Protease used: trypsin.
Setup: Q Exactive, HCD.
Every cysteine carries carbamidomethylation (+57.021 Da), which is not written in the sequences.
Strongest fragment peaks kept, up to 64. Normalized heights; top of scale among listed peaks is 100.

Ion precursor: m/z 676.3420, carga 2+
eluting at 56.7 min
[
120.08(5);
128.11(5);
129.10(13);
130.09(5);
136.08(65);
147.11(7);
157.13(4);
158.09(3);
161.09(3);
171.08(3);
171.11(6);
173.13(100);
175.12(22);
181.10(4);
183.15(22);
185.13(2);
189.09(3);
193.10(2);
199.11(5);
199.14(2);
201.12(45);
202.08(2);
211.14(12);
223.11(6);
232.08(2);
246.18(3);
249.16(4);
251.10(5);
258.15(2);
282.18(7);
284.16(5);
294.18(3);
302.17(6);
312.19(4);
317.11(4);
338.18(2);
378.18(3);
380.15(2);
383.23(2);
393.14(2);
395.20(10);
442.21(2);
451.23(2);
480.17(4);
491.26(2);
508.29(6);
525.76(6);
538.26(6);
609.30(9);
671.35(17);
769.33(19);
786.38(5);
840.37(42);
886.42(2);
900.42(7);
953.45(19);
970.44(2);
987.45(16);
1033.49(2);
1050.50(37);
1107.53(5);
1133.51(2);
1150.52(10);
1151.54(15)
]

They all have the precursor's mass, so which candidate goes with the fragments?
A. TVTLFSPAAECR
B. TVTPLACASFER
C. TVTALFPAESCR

TVTPLACASFER (B). The b and y ion matches total 6 for A, 11 for B and 6 for C.

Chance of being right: 90%
Fragment matches:
imm F	120.08
int. LA-CO	157.13
y1-NH3	158.09
int. TP-CO	171.11
a2	173.13
y1	175.12
int. TP-H2O	181.10
int. PL-CO	183.15
int. LA	185.13
int. TP	199.11
b2	201.12
int. PL	211.14
int. AC	232.08
int. PLA	282.18
b3-H2O	284.16
int. TPL-H2O	294.18
b3	302.17
int. TPL	312.19
int. TPLA	383.23
int. PLAC	442.21
y3	451.23
y9(2+)	525.76
y4	538.26
y5	609.30
y6	769.33
y7	840.37
y8	953.45
y9	1050.50